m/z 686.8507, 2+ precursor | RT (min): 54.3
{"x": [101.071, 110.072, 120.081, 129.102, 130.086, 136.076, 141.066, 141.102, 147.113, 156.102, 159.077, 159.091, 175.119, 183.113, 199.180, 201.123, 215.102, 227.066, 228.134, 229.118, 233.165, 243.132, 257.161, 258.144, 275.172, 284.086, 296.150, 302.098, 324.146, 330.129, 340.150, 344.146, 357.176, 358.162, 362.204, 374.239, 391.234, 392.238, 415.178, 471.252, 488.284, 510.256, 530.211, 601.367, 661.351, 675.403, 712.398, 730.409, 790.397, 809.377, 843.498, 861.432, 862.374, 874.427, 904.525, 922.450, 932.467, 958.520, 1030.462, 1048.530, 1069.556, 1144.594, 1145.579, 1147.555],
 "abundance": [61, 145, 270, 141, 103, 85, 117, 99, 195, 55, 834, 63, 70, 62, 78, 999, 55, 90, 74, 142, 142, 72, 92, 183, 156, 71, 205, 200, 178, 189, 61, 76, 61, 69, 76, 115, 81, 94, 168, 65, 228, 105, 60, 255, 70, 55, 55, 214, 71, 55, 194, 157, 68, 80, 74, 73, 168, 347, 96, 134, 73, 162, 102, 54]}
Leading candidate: DIE(+57.02)DLELNVQK
Estimated confidence: 0.70
Other possibilities: (+57.02)-DIEDLELNVQK [0.10]
Peak assignments (first sequence): 101.071 = Imm-Q; 129.102 = y1-H2O; 130.086 = y1-NH3; 147.113 = y1; 201.123 = a2; 228.134 = int(LN); 229.118 = b2; 243.132 = int(LE); 257.161 = y2-H2O; 258.144 = y2-NH3; 275.172 = y2; 284.086 = int(E(+57.02)D-H2O); 302.098 = int(E(+57.02)D); 340.150 = int(DLE-H2O); 357.176 = int(ELN); 358.162 = int(DLE); 374.239 = y3; 415.178 = b3; 471.252 = y4-NH3; 488.284 = y4; 530.211 = b4; 601.367 = y5; 712.398 = y6-H2O; 730.409 = y6; 843.498 = y7; 958.520 = y8; 1144.594 = y9

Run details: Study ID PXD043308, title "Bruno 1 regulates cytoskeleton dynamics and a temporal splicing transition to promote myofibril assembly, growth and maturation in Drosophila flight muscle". The sample material stems from Drosophila melanogaster. The sample: material: flight muscle. The proteins were cleaved with trypsin. The instrument in this experiment was Q Exactive HF; ions were fragmented by HCD.